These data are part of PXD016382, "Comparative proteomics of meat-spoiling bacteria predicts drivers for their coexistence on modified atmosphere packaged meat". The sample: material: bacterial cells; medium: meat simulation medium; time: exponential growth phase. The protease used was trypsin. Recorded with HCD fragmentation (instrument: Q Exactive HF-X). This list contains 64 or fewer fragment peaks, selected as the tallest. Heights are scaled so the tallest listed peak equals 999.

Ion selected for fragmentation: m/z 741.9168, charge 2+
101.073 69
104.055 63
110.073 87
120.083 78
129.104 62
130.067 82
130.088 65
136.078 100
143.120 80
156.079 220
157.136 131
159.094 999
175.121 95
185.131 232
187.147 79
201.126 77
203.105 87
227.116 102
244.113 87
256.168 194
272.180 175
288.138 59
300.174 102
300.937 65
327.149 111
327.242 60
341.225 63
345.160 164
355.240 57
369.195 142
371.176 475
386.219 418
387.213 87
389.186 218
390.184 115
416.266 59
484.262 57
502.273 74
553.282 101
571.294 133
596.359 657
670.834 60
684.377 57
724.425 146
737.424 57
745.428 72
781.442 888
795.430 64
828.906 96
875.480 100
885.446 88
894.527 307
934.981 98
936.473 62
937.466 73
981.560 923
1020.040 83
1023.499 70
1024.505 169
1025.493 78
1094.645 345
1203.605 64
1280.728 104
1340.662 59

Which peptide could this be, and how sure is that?
TTWLSIGQPLPNR
Match confidence: 0.99

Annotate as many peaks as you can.
101.073 imm Q; 159.094 imm W; 175.121 y1; 201.126 internal-LS; 203.105 b2; 272.180 internal-WL-28; 288.138 internal-TW; 300.174 internal-WL; 369.195 y3-17; 371.176 b3-18; 386.219 y3; 389.186 b3; 484.262 b4-18; 502.273 b4; 571.294 b5-18; 596.359 y5; 684.377 b6-18; 724.425 y6; 781.442 y7; 894.527 y8; 981.560 y9; 1094.645 y10; 1280.728 y11
Probable co-eluting peptide: IAAVVLSTQHDEDVTLDQLR/3 at m/z 741.74, with 185.131 b2; 256.168 b3; 355.240 b4; 416.266 y3; 745.428 y6; 1203.605 y10; 1340.662 y11